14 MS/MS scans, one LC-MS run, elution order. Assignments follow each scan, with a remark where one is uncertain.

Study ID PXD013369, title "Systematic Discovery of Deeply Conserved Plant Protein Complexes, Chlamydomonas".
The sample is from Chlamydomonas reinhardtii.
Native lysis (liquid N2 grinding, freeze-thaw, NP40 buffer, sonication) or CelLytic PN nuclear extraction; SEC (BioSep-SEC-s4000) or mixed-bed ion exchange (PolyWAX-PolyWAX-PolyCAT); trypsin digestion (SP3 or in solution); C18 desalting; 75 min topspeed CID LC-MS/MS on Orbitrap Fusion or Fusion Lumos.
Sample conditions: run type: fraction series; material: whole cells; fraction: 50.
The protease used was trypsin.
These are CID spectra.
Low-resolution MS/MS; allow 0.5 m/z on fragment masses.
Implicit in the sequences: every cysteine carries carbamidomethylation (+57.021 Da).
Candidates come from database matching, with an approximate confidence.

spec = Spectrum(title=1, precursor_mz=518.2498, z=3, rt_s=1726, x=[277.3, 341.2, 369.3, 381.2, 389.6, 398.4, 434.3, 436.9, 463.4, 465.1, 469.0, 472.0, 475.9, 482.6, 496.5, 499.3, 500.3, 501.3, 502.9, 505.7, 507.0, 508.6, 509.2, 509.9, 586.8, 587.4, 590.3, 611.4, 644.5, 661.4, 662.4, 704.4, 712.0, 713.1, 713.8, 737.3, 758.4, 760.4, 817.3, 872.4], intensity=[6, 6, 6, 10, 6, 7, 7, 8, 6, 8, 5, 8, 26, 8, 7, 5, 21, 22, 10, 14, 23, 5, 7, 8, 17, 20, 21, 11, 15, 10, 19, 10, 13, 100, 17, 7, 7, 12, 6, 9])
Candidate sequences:
- KHDYHNFVFSMK, 99%
Elemental formula: C72H101N19O18S; Intensity explained: 44%; Observed mass: 1551.728 Da
Explained peaks: 713.1 = y11++ | 475.9 = y11+++ | 586.8 = y9++ | 644.5 = y10++ | 505.7 = y8++ | 611.4 = y5 | 381.2 = b3 | 872.4 = y7 | 472.0 = b7++ | 436.9 = y7++ | 758.4 = y6 | 398.4 = b6++ | 341.2 = b5++

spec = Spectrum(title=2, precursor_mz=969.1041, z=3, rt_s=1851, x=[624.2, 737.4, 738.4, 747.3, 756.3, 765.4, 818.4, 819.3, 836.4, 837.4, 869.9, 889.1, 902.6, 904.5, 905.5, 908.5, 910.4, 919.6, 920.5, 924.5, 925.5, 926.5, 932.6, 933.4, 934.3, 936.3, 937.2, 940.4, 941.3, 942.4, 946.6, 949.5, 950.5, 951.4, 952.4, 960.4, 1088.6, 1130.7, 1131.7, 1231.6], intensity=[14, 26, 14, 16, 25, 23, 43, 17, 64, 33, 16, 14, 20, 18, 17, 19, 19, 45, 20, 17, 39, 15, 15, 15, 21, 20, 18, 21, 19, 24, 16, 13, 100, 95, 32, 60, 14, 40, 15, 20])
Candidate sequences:
- AEEEAAKEDDKEEEATGLPTDEEIEK, 60%
- another sequence or form, 40%
Observed mass: 2904.290 Da
Explained peaks: 960.4 = y8 | 1130.7 = y10 | 942.4 = y8-H2O | 902.6 = y24+++ | 1231.6 = y11 | 1131.7 = y10 isotope

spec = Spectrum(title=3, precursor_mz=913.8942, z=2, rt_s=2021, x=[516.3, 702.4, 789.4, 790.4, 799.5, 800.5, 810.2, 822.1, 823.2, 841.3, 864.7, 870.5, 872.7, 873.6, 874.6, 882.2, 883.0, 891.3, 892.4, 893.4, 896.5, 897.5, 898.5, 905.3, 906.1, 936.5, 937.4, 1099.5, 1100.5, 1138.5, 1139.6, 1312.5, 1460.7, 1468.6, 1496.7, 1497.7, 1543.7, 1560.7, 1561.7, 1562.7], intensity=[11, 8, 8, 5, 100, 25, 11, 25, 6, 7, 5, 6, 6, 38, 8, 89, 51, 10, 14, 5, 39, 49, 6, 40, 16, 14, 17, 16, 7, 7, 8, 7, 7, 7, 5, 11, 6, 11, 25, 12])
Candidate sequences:
- HETSSM[+15.9949]SDFSWGVANR, 90%
Elemental formula: C76H111N23O28S; Intensity explained: 16%; Observed mass: 1825.774 Da
Explained peaks: 905.3 = prec-H2O++ | 936.5 = y8 | 516.3 = y5 | 1560.7 = y14 | 891.3 = b8 | 789.4 = y7 | 702.4 = y6 | 1138.5 = y10 | 1543.7 = y14-NH3 | 790.4 = y7 isotope

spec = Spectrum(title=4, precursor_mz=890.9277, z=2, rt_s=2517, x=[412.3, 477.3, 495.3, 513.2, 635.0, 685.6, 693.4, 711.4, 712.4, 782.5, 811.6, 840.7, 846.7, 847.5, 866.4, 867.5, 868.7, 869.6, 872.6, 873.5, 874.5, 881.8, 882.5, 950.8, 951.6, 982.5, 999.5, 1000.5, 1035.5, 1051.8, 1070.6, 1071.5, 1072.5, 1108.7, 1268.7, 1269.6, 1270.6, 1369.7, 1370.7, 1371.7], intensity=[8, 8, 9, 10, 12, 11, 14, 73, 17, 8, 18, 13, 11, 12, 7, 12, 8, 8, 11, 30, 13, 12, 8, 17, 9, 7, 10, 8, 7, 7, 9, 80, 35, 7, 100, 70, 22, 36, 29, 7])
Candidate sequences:
- TPGGVTPGDDAYYAAVAR, 60%
- another sequence or form, 40%
Observed mass: 1779.841 Da
Explained peaks: 1268.7 = y12 | 1269.6 = y12 isotope | 1369.7 = y13 | 1370.7 = y13 isotope | 840.7 = y17++ | 867.5 = y8-NH3 | 635.0 = y12++ | 881.8 = prec-H2O++ | 685.6 = y13++ | 513.2 = b6 | 999.5 = y9 | 495.3 = b6-H2O | 782.5 = b9 | 412.3 = b5 | 1000.5 = y9 isotope | 868.7 = y8-NH3 isotope | 982.5 = y9-NH3 | 866.4 = y8-H2O

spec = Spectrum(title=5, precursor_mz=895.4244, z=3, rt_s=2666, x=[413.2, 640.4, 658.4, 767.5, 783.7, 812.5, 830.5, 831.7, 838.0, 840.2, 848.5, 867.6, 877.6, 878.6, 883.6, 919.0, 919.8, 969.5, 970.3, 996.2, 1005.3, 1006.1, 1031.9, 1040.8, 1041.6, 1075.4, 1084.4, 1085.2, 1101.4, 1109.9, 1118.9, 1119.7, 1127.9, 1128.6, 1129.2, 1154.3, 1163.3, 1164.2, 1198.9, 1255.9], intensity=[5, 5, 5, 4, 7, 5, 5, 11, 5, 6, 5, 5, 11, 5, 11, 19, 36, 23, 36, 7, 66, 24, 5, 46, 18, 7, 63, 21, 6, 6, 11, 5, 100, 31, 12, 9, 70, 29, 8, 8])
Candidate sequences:
- SSGGAASSAATGTLQAGCLVEFEKNDR, 90%
Elemental formula: C109H178N34O43S; Intensity explained: 60%; Observed mass: 2683.251 Da
Explained peaks: 1127.9 = y21++ | 1163.3 = y22++ | 1005.3 = y18++ | 1084.4 = y20++ | 1040.8 = y19++ | 969.5 = y17++ | 919.0 = y16++ | 1118.9 = y21-H2O++ or y21-NH3++ | 1154.3 = y22-H2O++ | 1198.9 = y23++ | 996.2 = y18-H2O++ | 783.7 = y13++ | 840.2 = y14++ | 830.5 = b11-H2O | 413.2 = b6-H2O | 848.5 = b11 | 658.4 = b9-H2O

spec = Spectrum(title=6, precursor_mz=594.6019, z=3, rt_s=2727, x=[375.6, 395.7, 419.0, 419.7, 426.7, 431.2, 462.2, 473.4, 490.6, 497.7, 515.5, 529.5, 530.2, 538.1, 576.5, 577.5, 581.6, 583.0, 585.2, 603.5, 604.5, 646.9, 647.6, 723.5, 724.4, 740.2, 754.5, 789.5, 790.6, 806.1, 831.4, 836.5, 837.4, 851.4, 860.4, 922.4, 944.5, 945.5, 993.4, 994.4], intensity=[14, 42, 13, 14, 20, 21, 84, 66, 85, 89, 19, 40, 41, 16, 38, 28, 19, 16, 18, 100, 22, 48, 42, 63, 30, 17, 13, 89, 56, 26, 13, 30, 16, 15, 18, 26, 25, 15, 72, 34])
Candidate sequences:
- QYCNVEGAAWIDAER, 90%
Elemental formula: C76H112N22O26S; Intensity explained: 49%; Observed mass: 1780.784 Da
Explained peaks: 603.5 = y5 | 789.5 = y6 | 497.7 = b9++ | 490.6 = y4 | 993.4 = b9 | 790.6 = y6 isotope | 646.9 = b11++ | 994.4 = b9 isotope | 922.4 = b8 | 604.5 = y5 isotope | 431.2 = y7++ | 581.6 = b10-H2O++ | 860.4 = y7 | 740.2 = b13++ | 851.4 = b7

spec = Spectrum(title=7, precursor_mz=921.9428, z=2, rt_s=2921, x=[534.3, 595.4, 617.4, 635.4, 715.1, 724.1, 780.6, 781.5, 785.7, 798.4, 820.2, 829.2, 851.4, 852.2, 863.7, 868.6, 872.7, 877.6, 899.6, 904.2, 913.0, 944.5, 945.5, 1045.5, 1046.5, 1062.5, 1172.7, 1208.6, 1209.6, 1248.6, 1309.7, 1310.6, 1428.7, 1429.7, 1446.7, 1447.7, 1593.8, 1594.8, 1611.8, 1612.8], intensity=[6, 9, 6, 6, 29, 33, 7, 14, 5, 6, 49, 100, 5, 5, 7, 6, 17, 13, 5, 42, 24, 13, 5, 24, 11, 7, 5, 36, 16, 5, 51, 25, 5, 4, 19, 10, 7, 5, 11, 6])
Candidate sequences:
- VSPLHTYTYWTFDGR, 99%
Elemental formula: C87H119N21O24; Intensity explained: 84%; Observed mass: 1841.871 Da
Explained peaks: 829.2 = y13++ | 1309.7 = y10 | 820.2 = y13-H2O++ | 1208.6 = y9 | 724.1 = y11++ | 715.1 = y11-H2O++ | 1310.6 = y10 isotope | 1045.5 = y8 | 913.0 = prec-H2O++ | 1446.7 = y11 | 872.7 = y14++ | 1209.6 = y9 isotope | 781.5 = y6 | 944.5 = y7 | 1611.8 = b13 | 1046.5 = y8 isotope | 1447.7 = y11 isotope | 595.4 = y5 | 1593.8 = b13-H2O | 1062.5 = b9 | 534.3 = b5 | 1612.8 = b13 isotope | 635.4 = b6 | 798.4 = b7 | 617.4 = b6-H2O | 899.6 = b8 | 1428.7 = y11-H2O | 1248.6 = b10 | 945.5 = y7 isotope

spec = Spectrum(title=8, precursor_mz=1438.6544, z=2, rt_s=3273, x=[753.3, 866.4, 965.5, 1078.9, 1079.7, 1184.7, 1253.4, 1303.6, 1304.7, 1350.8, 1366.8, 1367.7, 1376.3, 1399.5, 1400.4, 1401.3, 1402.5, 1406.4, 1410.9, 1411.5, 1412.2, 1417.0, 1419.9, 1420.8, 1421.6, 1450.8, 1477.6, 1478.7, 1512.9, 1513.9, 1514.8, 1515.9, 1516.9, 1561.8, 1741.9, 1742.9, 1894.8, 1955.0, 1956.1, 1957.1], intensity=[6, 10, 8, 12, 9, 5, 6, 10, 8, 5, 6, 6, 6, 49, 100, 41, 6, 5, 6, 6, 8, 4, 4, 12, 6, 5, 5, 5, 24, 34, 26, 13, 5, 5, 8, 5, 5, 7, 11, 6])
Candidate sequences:
- GSGAGNGGGSDNGFYQGTDVIVLTEDNFK, 90%
Elemental formula: C122H182N34O47; Intensity explained: 14%; Observed mass: 2875.294 Da
Explained peaks: 1078.9 = y19-H2O++ | 866.4 = y7 | 965.5 = y8 | 1741.9 = y15 | 1366.8 = y27++ | 753.3 = y6 | 1450.8 = y13 | 1894.8 = b21-NH3 | 1742.9 = y15 isotope | 1561.8 = y14-NH3

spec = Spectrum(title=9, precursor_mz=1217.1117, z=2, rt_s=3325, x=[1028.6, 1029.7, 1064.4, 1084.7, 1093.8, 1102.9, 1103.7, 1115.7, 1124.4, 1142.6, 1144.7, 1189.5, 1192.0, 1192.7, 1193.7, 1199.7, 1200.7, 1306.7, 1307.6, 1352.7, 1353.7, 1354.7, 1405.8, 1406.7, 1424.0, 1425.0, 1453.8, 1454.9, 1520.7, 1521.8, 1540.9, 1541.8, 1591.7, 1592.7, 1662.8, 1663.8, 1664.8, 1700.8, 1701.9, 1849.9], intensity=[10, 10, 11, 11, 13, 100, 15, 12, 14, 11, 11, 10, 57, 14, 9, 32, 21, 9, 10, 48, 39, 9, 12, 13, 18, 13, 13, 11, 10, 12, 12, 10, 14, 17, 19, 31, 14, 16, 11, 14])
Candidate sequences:
- KQTNLSVAADVDTAEEMLALADK, 90%
Elemental formula: C102H173N27O39S; Intensity explained: 10%; Observed mass: 2432.209 Da
Explained peaks: 1662.8 = y16 | 1591.7 = y15 | 1405.8 = y13 | 1028.6 = b10 | 1520.7 = y14 | 1306.7 = y12

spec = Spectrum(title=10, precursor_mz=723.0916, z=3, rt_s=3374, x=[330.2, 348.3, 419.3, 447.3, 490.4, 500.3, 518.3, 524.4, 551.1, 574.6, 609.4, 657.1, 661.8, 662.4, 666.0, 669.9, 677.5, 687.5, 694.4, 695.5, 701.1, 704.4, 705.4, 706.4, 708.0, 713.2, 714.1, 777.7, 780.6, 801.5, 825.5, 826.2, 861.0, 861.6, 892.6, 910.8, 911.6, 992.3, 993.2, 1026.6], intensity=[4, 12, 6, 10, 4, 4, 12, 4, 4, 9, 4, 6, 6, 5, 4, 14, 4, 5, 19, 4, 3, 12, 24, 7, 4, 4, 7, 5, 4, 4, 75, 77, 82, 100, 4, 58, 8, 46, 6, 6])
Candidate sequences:
- SPYVAPLNVLQALSLQGLRK, 90%
Elemental formula: C99H167N27O27; Intensity explained: 50%; Observed mass: 2166.253 Da
Explained peaks: 861.0 = y16++ | 825.5 = y15++ | 910.8 = y17++ | 992.3 = y18++ | 694.4 = y19+++ | 348.3 = b3 | 518.3 = b5 | 447.3 = b4 | 574.6 = y16+++ | 500.3 = b5-H2O | 330.2 = b3-H2O | 801.5 = y7

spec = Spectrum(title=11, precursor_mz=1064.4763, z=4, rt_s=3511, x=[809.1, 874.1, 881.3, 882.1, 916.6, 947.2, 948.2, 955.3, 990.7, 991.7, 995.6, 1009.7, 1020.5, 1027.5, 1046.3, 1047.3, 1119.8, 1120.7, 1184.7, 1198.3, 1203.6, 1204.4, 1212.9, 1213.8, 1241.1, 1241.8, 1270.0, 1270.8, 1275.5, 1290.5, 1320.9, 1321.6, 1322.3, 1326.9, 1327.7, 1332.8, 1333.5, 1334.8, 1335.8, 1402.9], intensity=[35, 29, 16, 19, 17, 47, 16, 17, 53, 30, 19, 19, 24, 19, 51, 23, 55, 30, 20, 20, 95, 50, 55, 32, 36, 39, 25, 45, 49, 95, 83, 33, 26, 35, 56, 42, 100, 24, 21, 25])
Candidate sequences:
- MQQFLGNNEDKFYTDWEESFESFDQMNLHENLLR, 90%
Elemental formula: C188H268N48O62S2; Intensity explained: 22%; Observed mass: 4253.876 Da
Explained peaks: 1320.9 = y21++ | 1212.9 = y19++ | 1119.8 = y18++ | 1332.8 = y32+++ | 1241.1 = y30+++ | 1270.0 = y20++ | 1009.7 = b16++ | 916.6 = b15++

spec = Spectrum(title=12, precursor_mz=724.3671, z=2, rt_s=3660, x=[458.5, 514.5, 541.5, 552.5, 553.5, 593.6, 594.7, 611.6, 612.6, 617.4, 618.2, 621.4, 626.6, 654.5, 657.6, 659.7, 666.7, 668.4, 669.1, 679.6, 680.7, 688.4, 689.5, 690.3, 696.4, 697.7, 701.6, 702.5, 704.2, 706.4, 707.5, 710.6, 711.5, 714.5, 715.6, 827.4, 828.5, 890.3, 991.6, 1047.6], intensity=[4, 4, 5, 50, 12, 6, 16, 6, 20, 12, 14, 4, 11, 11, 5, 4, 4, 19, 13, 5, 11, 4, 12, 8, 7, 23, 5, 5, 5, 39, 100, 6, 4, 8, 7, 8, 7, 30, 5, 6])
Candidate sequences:
- DVWGYISLGYFK, 90%
Elemental formula: C72H98N14O18; Intensity explained: 10%; Observed mass: 1446.720 Da
Explained peaks: 617.4 = y10++ | 714.5 = y6 | 827.4 = y7 | 696.4 = y6-H2O | 1047.6 = y9 | 991.6 = b9 | 621.4 = b5

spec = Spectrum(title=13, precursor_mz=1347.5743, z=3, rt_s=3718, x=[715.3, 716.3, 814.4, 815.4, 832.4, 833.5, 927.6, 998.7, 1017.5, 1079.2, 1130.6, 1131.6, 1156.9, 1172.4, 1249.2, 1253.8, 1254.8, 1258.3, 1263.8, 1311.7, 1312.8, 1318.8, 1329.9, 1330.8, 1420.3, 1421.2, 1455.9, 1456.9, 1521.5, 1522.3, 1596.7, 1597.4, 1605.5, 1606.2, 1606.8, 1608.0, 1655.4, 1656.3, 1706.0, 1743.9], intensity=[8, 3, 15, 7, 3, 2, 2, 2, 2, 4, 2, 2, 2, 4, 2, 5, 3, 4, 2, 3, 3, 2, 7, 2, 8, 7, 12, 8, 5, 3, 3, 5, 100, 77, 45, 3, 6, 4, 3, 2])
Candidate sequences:
- [-17.0265]-QYIDETVPAMAFGEYWDSCEYTDGVLNYNQDAHR, 90%
Elemental formula: C178H246N44O61S2; Intensity explained: 43%; Observed mass: 4039.701 Da
Explained peaks: 1605.5 = y27++ | 814.4 = b7-H2O | 1455.9 = y24++ or b25++ | 715.3 = b6-H2O | 1420.3 = y23++ | 1253.8 = y20++ | 1079.2 = y18++ | 1311.7 = b22-H2O++ | 832.4 = b7 | 1130.6 = y9 | 1017.5 = y8

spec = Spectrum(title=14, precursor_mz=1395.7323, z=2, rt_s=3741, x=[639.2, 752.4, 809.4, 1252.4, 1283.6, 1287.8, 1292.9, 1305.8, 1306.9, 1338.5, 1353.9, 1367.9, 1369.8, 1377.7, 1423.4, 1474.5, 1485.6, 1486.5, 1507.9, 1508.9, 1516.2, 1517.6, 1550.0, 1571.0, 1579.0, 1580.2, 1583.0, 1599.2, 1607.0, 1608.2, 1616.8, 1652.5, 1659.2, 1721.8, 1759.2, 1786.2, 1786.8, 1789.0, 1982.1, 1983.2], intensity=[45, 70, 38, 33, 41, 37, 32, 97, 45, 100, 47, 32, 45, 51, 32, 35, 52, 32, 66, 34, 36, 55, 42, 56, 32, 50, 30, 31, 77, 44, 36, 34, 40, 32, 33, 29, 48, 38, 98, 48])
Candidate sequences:
- DCLHLLGPYDVSDFLTFLAGAPLKK, 90%
Elemental formula: C130H200N30O36S; Intensity explained: 47%; Observed mass: 2789.450 Da
Explained peaks: 1338.5 = y24++ | 1982.1 = y18 | 1305.8 = y12 | 1607.0 = y15 | 752.4 = b6 | 1507.9 = y14 | 1485.6 = b13 | 1983.2 = y18 isotope | 1306.9 = y12 isotope | 639.2 = b5 | 1283.6 = b11 | 809.4 = b7 | 1508.9 = y14 isotope | 1721.8 = y16 | 1486.5 = b13 isotope